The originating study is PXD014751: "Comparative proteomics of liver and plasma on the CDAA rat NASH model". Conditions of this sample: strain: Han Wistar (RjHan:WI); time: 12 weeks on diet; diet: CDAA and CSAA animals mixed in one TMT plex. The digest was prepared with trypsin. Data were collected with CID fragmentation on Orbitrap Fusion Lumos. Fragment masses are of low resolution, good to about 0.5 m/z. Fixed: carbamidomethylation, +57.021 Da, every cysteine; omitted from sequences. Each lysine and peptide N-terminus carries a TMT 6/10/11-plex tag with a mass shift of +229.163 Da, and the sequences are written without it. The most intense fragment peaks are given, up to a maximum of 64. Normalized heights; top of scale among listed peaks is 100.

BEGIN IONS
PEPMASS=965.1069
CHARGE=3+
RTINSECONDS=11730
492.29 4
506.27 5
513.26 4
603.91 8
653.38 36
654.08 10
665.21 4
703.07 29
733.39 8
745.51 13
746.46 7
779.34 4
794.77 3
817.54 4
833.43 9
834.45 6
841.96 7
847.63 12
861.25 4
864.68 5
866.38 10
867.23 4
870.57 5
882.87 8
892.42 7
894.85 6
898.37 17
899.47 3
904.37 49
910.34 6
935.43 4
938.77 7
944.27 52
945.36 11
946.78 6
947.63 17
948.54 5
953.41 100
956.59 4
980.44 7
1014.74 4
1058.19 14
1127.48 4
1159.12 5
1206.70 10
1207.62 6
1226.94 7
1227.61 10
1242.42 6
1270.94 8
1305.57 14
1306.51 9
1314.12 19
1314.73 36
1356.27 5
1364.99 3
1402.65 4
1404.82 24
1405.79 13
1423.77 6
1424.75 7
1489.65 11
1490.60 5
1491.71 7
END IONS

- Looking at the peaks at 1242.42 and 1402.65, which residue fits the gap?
  The difference is 160.23, which corresponds to cysteine (C) with carbamidomethylation, residue mass 160.03.

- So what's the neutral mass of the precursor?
  It comes to 2892.299 Da, via (m/z − 1.00728) × 3.

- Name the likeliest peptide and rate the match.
  GILGYTEDQVVSCDFNSNSHSSTF
Match confidence: 0.99

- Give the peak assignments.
  665.21 -> y6; 779.34 -> y7 +N; 866.38 -> y8 +S; 980.44 -> y9 +N; 1127.48 -> y10 +F; 1242.42 -> y11 +D; 1402.65 -> y12 +C; 1489.65 -> y13 +S; 745.51 -> y13^2+; 794.77 -> y14^2+ +V; 513.26 -> b3 +GIL; 733.39 -> b5 +GY; 1206.70 -> b9; 603.91 -> b9^2+; 653.38 -> b10^2+ +V; 1404.82 -> b11 +V; 703.07 -> b11^2+; 1491.71 -> b12 +S; 1014.74 -> b16^2+; 1058.19 -> b17^2+ +S; 1314.12 -> b22^2+; 867.23 -> y8 M+1; 1207.62 -> b9 M+1; 1405.79 -> b11 M+1; 1490.60 -> y13 M+1

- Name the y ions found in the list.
  y6, y7, y8, y9, y10, y11, y12, y13 and y14.

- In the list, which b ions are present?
  b3, b5, b9, b10, b11, b12, b16, b17 and b22.

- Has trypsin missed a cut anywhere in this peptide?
  Missed cleavages: none.

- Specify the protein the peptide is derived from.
  Glyceraldehyde-3-phosphate dehydrogenase (Gapdh, P04797), residues 270 to 293 (not unique: other genes encoding it, 6).